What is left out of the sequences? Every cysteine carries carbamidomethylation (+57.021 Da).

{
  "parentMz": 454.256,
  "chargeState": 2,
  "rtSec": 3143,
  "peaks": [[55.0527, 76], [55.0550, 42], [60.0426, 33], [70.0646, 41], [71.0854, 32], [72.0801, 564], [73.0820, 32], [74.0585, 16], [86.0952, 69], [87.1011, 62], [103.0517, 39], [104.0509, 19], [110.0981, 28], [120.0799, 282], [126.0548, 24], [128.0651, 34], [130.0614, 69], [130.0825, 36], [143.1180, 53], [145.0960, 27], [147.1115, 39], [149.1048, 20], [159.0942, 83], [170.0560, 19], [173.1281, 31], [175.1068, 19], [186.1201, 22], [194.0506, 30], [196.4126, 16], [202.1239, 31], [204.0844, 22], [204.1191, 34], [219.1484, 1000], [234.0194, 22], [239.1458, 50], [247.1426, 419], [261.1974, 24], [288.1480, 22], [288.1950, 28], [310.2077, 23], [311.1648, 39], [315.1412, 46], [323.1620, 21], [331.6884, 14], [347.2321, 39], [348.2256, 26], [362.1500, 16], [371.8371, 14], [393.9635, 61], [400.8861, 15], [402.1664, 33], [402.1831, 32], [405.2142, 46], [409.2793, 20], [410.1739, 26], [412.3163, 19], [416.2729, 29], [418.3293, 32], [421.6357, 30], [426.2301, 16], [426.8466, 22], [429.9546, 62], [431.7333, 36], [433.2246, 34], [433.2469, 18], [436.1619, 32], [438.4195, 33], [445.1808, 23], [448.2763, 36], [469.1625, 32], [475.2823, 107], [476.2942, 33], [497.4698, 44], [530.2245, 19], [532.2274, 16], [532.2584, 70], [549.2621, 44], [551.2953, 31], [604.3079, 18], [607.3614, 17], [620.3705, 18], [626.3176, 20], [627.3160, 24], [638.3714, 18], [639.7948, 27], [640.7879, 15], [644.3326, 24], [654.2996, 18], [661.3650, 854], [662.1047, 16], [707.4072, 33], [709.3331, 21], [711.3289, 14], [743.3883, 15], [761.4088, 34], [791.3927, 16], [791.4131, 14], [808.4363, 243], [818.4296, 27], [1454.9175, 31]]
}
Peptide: VFWQSIK
Assignment confidence: highly likely
Mods: none | Matched intensity: 61% | Bonds covered: 5 of 6 | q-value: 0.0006 | Protein match: Isocitrate dehydrogenase [NADP] (L484_007809, W9REQ0) | Protein positions: 23-29 | Measured neutral mass: 906.497 Da
Annotated peaks: y1 = 147.11, y3 = 347.23, y4 = 475.28, y5 = 661.37, y6 = 808.44, b2 = 247.14, b3 = 433.22, b6 = 761.41, y5-NH3 = 644.33, y6-NH3 = 791.41, b6-H2O = 743.39, a2 = 219.15, V immonium = 72.08, L/I immonium = 86.10, F immonium = 120.08, W immonium = 159.09, V immonium isotope = 73.08

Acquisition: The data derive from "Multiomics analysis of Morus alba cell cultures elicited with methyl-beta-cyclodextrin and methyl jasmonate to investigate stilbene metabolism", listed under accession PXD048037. Species sampled: Morus alba. Experimental condition: material: suspension culture cells; extract: total protein, phenol extraction, tryptic digest; time: 48 h. Proteins were digested with trypsin. Measured on 6550 iFunnel Q-TOF LC/MS (CID).